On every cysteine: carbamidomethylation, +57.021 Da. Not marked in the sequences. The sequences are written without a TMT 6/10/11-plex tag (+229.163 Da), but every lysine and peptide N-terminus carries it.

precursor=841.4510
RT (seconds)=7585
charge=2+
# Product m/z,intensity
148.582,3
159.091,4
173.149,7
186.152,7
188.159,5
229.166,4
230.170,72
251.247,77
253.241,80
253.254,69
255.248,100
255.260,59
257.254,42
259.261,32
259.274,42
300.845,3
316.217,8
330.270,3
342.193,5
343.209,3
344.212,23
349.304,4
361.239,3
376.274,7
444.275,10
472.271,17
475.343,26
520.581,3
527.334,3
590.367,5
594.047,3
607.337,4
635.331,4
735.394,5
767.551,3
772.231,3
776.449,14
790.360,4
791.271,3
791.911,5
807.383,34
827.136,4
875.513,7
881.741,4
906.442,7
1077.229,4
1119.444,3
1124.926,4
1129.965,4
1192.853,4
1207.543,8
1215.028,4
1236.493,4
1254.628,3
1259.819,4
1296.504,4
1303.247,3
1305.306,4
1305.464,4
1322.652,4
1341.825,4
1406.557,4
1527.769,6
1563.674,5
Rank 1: NQYGDVWDKV, probability 99%
Mods: only the fixed ones; Monoisotopic mass: 1680.8877 Da; Share of listed intensity explained: 27%; From protein: OCIA domain-containing protein (MGAL_10B036504, A0A8B6FMU0); Residues: 196-205; Taxon: Mytilus galloprovincialis; Measured neutral mass: 1680.887 Da; Residues the ladder does not order: G4-D5, K9-V10
Annotated peaks: {"159.091": "W immonium", "230.170": "whole tag", "316.217": "a1", "344.212": "b1", "444.275": "a2", "472.271": "b2", "475.343": "y2", "590.367": "y3", "607.337": "a3", "635.331": "b3", "776.449": "y4", "790.360": "b5-NH3", "807.383": "b5", "875.513": "y5", "906.442": "b6", "1207.543": "b8"}

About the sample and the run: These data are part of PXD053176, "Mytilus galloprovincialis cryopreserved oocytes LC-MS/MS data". The sample was obtained from Mytilus galloprovincialis. The digestion used trypsin. The spectra were recorded on LTQ Orbitrap Elite.